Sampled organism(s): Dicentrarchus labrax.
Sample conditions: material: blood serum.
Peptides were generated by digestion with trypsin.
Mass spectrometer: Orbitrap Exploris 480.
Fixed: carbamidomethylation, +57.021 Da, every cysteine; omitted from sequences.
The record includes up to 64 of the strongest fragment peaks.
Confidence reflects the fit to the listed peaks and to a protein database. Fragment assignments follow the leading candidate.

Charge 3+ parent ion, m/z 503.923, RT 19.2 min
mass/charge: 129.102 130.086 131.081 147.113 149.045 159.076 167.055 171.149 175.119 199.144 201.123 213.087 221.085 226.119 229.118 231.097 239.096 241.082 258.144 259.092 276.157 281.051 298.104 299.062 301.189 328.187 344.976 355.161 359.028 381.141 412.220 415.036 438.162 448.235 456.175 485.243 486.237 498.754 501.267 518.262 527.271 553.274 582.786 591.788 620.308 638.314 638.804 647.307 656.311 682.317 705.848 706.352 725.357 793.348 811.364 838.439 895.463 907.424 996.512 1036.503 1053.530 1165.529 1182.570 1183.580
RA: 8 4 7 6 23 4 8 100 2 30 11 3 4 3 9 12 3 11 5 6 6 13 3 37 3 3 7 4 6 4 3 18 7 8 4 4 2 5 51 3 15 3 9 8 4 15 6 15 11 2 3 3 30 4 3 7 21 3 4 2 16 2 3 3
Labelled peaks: y1 +K (147.11) | y2 +E (276.16) | y4 +PQ (501.27) | y6 +SH (725.36) | y7 +I (838.44) | y8 +G (895.46) | y8^2+ (448.24) | y9 +T (996.51) | y9^2+ (498.75) | y10 +G (1053.53) | y10^2+ (527.27) | y11 +E (1182.57) | y11^2+ (591.79) | y12^2+ +E (656.31) | y13^2+ +V (705.85) | b2 +VV (199.14) | b3 +E (328.19) | y1-H2O (129.10) | y1-NH3 (130.09) | y2-H2O (258.14) | y5-H2O (620.31) | y10-NH3 (1036.50) | y10-H2O^2+ (518.26) | y11-H2O^2+ (582.79) | y12-H2O^2+ (647.31) | a2 (171.15) | int GT-CO (131.08) | int GT (159.08) | int IS (201.12) | int PQ (226.12) | int VE (229.12) | int EE-CO (231.10) | int EE-H2O (241.08) | int EE (259.09) | int PQE (355.16) | y13^2+ iso1 (706.35) | y11 iso1 (1183.58)
Possible sequences:
  VVEEGTGISHPQEK | 0.99
Mods: none
Calculated mass: 1508.7471 Da
Matched intensity: 70%
Bond coverage: 11 of 13
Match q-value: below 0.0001
Neutral mass: 1508.747 Da
Order not fixed by the main ion series: S9-H10, P11-Q12